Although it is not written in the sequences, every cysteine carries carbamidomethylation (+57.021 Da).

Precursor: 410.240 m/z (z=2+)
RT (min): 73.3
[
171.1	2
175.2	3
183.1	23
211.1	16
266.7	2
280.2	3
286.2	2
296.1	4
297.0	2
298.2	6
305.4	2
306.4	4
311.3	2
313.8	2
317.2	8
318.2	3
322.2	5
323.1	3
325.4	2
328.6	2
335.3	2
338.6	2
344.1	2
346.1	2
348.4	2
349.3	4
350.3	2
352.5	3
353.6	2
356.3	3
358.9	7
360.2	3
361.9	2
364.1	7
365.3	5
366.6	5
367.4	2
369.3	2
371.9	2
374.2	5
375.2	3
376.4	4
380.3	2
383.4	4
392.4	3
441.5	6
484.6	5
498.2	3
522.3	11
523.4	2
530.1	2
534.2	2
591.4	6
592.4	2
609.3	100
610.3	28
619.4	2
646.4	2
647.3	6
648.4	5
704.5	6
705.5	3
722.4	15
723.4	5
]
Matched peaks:
* 175.2 = y1
* 322.2 = y2
* 522.3 = y4
* 609.3 = y5
* 722.4 = y6
* 211.1 = b2
* 298.2 = b3
* 498.2 = b5
* 591.4 = y5-H2O
* 704.5 = y6-H2O
* 280.2 = b3-H2O
* 183.1 = a2
* 523.4 = y4 iso1
* 592.4 = y5-H2O iso1
* 610.3 = y5 iso1
* 723.4 = y6 iso1
Likeliest peptide: PLSLSFR
Confidence: 98%
Elemental formula: C38H62N10O10
Theoretical neutral mass: 818.4650 Da
Share of listed intensity explained: 60%
Bonds covered: 5 of 6
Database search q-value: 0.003
Measured neutral mass: 818.465 Da
Order not shown by the fragments: L4-S5

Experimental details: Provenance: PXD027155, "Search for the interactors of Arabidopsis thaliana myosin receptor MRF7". Organism: Arabidopsis thaliana. Sample details: strain: Col-0; material: whole seedlings; genotype: overexpression of GFP-ΔMRF7 (lacking DUF593); treatment: GFP-Trap pull-down; time: 2 weeks; medium: half-strength MS agar; extract: GFP-Trap co-immunoprecipitate, in-gel trypsin digest. Proteins were cut into peptides with trypsin. Instrument = LTQ Orbitrap Velos; fragmentation = CID. Low-resolution MS/MS; allow 0.5 m/z on fragment masses.